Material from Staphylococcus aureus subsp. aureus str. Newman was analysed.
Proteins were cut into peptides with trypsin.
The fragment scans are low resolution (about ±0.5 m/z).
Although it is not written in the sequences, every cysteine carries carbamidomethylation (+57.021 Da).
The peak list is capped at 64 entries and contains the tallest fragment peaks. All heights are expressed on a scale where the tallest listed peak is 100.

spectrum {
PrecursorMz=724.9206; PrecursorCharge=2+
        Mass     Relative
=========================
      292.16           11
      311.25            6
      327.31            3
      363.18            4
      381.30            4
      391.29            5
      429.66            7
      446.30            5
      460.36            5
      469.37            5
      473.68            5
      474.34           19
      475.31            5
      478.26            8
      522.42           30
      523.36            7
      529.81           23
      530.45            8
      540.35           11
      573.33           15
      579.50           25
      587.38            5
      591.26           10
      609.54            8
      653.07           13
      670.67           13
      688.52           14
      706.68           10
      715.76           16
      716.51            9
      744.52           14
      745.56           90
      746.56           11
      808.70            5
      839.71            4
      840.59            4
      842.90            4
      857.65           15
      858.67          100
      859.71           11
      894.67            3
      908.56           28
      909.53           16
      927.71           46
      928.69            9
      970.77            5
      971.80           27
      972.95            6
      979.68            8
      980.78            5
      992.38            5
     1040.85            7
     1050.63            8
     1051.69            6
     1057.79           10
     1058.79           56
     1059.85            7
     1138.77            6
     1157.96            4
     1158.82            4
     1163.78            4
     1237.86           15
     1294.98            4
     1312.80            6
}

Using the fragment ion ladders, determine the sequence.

For the precursor at m/z 724.9206 in charge state 2+, the neutral mass is 1447.827 Da.

y series, reading in from the C-terminus, initial value water plus a proton (19.018):
y(n) 311.25: +292.23 = a gap, perhaps E + Y
y(n) 522.42: +211.17 = a gap, perhaps N + P
y(n) 688.52: +166.10 = a gap of unknown composition
y(n) 745.56: +57.04 = G
y(n) 858.67: +113.11 = L/I
y(n) 971.80: +113.13 = L/I
y(n) 1058.79: +86.99 = S
y(n) 1157.96: +99.17 = V
Difference between MH+ and the last y ion: 290.87 = a gap, perhaps C(+57.02) + M, or K/Q + Y

b ladder as read from the N-terminus, with a proton (1.007) as the base:
b(n) 292.16: +291.15 = a gap, perhaps C(+57.02) + M, or K/Q + Y
b(n) 391.29: +99.13 = V
b(n) 478.26: +86.97 = S
b(n) 927.71: +449.45 = a gap of unknown composition
b(n) 1138.77: +211.06 = a gap, perhaps N + P
b(n) 1237.86: +99.09 = V
b(n) 1294.98: +57.12 = G
Going from the last b ion to the whole peptide (MH+ minus water): 135.84 = a gap of unknown composition

Together the steps give [291.15]VSLLG[166.10][211.06]VG[135.84], with each open stretch written as its mass. Mass does not tell L from I, so L stands for either.

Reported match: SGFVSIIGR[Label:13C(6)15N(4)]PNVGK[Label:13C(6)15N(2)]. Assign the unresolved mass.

291.15: SGF, 291.122 by calculation
166.10: R[Label:13C(6)15N(4)], 166.109 by calculation
211.06: PN, 211.096 by calculation
135.84: K[Label:13C(6)15N(2)], 136.109 by calculation
Peptide mass: 1447.827 Da (calculated).

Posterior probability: 99%
Identified fragments: {"858.67": "y8", "745.56": "y7", "1058.79": "y10", "927.71": "b9", "522.42": "y5", "971.80": "y9", "579.50": "y11^2", "1237.86": "b12", "573.33": "b6-H2O", "688.52": "y6", "653.07": "y12^2", "746.56": "y7 iso1", "292.16": "b3", "859.71": "y8 iso1", "928.69": "b9 iso1", "478.26": "b5", "523.36": "y5 iso1", "1059.85": "y10 iso1", "1040.85": "y10-H2O", "1138.77": "b11", "972.95": "y9 iso1", "311.25": "y3", "391.29": "b4", "460.36": "b5-H2O", "1157.96": "y11", "1294.98": "b13", "840.59": "y8-H2O", "1158.82": "y11 iso1"}